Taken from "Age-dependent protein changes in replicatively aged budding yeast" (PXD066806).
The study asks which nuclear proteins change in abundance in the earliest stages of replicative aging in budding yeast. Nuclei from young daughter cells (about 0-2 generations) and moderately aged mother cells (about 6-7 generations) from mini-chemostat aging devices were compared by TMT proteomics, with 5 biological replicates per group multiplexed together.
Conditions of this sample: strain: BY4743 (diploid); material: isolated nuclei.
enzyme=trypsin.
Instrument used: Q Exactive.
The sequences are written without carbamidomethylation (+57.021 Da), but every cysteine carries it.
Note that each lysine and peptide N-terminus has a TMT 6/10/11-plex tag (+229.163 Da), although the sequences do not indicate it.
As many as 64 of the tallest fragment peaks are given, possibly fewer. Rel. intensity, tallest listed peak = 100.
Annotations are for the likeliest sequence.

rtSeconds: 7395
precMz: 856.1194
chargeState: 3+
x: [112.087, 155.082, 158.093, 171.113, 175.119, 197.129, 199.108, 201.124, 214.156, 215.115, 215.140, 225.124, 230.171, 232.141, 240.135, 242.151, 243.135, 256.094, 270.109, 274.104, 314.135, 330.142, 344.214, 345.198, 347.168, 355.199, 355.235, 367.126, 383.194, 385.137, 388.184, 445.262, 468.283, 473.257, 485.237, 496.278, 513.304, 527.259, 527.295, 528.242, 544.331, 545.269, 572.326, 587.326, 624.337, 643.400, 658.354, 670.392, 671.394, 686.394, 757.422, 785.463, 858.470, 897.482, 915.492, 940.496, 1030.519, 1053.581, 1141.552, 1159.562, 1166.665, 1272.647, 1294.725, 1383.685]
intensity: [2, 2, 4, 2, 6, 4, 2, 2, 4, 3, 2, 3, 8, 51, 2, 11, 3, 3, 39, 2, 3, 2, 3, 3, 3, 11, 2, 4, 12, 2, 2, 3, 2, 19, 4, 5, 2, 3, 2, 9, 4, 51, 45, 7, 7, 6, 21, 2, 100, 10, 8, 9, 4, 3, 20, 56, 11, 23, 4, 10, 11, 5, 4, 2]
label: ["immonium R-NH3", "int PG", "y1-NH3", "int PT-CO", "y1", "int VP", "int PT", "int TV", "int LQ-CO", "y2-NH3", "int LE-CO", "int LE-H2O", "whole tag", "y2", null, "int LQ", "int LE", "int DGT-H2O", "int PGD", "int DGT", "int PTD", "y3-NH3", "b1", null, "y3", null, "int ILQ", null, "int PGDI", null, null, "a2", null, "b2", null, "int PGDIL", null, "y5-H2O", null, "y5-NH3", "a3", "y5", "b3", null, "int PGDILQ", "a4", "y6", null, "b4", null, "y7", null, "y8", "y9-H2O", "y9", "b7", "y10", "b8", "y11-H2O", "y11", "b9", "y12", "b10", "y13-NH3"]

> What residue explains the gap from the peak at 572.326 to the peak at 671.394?
The distance between the peaks is 99.068, which fits the residue mass of valine (V), 99.068.

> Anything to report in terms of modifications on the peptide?
No reportable modification.

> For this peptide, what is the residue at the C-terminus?
Arginine, R.

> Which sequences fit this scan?
NEVVPGDILQLEDGTVIPTDGR [99%]